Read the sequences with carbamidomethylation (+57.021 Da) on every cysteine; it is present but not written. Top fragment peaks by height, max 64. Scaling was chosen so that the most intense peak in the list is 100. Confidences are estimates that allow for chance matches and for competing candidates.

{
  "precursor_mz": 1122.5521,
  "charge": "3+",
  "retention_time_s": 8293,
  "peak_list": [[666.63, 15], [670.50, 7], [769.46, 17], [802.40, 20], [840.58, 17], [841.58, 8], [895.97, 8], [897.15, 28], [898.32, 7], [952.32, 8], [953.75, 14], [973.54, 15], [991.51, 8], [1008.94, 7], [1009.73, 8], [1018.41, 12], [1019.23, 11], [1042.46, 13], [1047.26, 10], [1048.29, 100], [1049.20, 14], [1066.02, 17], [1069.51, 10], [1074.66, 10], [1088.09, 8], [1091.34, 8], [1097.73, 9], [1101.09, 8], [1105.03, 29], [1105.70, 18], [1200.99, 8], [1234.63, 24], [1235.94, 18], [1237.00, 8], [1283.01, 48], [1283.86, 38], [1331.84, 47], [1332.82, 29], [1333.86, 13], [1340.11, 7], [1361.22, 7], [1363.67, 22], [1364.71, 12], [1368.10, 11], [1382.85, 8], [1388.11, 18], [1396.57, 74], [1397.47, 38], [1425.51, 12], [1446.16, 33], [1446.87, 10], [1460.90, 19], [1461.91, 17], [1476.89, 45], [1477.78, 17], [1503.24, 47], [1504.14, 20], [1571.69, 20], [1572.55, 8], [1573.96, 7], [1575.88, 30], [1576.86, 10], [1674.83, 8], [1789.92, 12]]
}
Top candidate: SHHNVGGLPEDMEFELIEPINTLFKDEVR
Estimated probability: 90%
Other candidates: -
Precursor mass error: -1.6 ppm
Source protein: GMP synthase [glutamine-hydrolyzing] (guaA, A6QE71)
Protein positions: 345-373
Taxon: Staphylococcus aureus
Annotated peaks:
  666.63 y_11++
  802.40 b_8
  840.58 b_15++
  897.15 b_16++
  953.75 b_17++
  1008.94 b_18-H2O++
  1018.41 b_18++
  1048.29 y_27+++
  1234.63 y_10
  1283.01 y_21++
  1331.84 y_11
  1332.82 y_11 13C
  1368.10 y_23++
  1396.57 y_24++
  1446.16 y_25++
  1460.90 y_12
  1461.91 y_12 13C
  1503.24 y_26++
  1571.69 y_27++
  1573.96 y_13

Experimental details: The sample was obtained from Staphylococcus aureus subsp. aureus str. Newman. The proteins were cleaved with trypsin. Fragmentation was done with CID. Fragments were measured at unit resolution, so match them within 0.5 m/z.